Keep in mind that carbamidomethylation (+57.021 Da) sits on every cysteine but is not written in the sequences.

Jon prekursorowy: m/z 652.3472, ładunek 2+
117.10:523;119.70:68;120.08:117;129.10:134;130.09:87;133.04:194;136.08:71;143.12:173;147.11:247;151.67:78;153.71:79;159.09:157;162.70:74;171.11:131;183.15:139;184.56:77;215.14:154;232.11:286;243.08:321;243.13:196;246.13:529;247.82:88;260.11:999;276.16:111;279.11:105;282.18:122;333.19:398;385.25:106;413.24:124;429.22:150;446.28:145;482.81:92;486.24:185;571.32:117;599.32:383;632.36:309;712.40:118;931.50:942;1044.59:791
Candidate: VCIGLEWLWK
How sure: 0.99
Modified residues: only the fixed ones
Precursor error: +0.3 ppm
Explained intensity: 64%
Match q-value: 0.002
Residues the ladder does not order: V1-C2, G4-E6
Labelled peaks:
117.10:523 unassigned;119.70:68 unassigned;120.08:117 unassigned;129.10:134 y1-H2O;130.09:87 y1-NH3;133.04:194 Imm-C(cam);136.08:71 unassigned;143.12:173 internal-IG-CO;147.11:247 y1;151.67:78 unassigned;153.71:79 unassigned;159.09:157 Imm-W;162.70:74 unassigned;171.11:131 internal-IG;183.15:139 unassigned;184.56:77 unassigned;215.14:154 internal-LE-CO;232.11:286 a2;243.08:321 unassigned;243.13:196 internal-LE;246.13:529 unassigned;247.82:88 unassigned;260.11:999 b2;276.16:111 unassigned;279.11:105 unassigned;282.18:122 unassigned;333.19:398 y2;385.25:106 unassigned;413.24:124 internal-IGLE;429.22:150 internal-LEW;446.28:145 y3;482.81:92 unassigned;486.24:185 internal-GLEW;571.32:117 unassigned;599.32:383 unassigned;632.36:309 y4;712.40:118 unassigned;931.50:942 y7;1044.59:791 y8

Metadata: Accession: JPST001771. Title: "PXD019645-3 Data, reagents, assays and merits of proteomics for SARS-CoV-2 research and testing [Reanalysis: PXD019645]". Sample conditions: material: cells. Digested with trypsin. Acquisition was done on Orbitrap Fusion Lumos.